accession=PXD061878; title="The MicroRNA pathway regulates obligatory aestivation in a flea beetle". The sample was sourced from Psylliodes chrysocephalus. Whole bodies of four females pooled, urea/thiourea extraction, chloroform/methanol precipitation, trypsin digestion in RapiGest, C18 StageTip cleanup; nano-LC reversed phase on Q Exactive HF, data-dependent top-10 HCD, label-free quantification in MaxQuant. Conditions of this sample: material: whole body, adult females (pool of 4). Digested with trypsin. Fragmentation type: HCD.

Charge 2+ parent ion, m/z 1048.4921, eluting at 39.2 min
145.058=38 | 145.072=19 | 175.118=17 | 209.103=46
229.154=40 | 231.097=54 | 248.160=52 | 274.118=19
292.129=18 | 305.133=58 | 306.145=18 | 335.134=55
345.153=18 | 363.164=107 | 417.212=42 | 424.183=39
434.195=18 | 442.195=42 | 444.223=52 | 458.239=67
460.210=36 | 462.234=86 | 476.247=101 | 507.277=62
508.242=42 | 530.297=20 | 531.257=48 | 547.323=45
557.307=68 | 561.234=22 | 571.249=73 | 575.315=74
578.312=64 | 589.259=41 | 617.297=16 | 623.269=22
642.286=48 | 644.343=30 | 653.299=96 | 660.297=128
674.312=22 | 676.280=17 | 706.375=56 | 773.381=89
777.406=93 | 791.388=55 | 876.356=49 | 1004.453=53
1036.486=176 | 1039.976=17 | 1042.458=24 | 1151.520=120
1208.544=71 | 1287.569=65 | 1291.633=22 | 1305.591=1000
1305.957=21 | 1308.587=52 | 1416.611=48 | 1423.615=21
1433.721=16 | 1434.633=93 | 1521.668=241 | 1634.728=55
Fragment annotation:
mz,ion
507.277,y5
578.312,y6 +A
706.375,y8 +GA
777.406,y9 +A
1036.486,y12 +GSD
1151.520,y13 +N[Deamidated]
1208.544,y14 +G
1305.591,y15 +P
653.299,y15++
1434.633,y16 +E
1521.668,y17 +S
1634.728,y18 +L
462.234,b5
575.315,b6 +L
791.388,b8 +SE
1287.569,y15-H2O
1416.611,y16-H2O
444.223,b5-H2O
557.307,b6-H2O
644.343,b7-H2O
773.381,b8-H2O
547.323,a6
1039.976,parent-NH3++
274.118,int(GSF-H2O)
292.129,int(GSF)
306.145,int(SFA)
363.164,int(GSFA)
Best candidate: VGSFALSEPGN[Deamidated]GSDAGAASTTAK
Reliability: almost certain, 98%
Modified residues: deamidation on N11; Molecular formula: C87H138N24O36; Calculated mass: 2094.9706 Da; Precursor error: -0.4 ppm; Explained intensity: 66%; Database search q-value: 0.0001; Species: Psylliodes chrysocephalus; Neutral mass: 2094.970 Da; Order not fixed by the main ion series: V1-A5, G12-D14, G16-A17, S19-K23